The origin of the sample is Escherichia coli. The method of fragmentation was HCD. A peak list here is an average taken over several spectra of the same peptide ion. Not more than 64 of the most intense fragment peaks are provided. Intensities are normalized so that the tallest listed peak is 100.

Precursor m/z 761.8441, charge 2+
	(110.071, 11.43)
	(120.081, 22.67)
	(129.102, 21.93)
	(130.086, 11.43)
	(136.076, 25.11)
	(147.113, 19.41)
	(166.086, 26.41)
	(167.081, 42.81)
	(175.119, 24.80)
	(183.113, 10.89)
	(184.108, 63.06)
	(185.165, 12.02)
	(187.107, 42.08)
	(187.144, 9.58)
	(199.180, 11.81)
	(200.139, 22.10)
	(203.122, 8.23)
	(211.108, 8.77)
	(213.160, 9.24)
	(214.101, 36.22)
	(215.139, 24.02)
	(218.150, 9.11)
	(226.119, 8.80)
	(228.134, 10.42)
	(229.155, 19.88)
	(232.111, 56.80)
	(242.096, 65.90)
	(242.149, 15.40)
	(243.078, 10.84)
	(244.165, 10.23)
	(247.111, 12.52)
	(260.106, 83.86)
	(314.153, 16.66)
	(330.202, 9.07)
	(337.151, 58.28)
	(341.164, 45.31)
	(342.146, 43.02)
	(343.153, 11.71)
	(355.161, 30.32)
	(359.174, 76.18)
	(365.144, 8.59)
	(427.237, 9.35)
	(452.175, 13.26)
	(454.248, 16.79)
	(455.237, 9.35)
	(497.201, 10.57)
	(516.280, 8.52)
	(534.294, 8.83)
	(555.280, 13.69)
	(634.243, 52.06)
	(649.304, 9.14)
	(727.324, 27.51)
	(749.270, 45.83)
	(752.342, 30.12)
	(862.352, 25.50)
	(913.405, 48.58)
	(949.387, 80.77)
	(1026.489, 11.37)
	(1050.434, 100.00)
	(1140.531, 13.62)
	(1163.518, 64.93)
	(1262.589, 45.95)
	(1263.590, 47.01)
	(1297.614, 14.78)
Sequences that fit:
1) E[Glu->pyro-Glu]DGVNIWGDGSTYK | 0.90
Formula: C67H95N17O24 | Matched intensity: 14% | Backbone bonds with an ion: 6 of 13 | Protein's organism: Escherichia coli | Residues the ladder does not order: E1-V4, G8-D9, G10-Y13
Peaks accounted for:
| m/z | ion |
|---|---|
| 129.102 | y1-H2O |
| 130.086 | y1-NH3 |
| 136.076 | imm(Y) |
| 147.113 | y1 |
| 355.161 | y7-H2O++ |
| 365.144 | b4-H2O |
| 497.201 | b5 |
| 555.280 | y5 |
| 727.324 | y7 |
| 913.405 | y8 |
| 1026.489 | y9 |
| 1140.531 | y10 |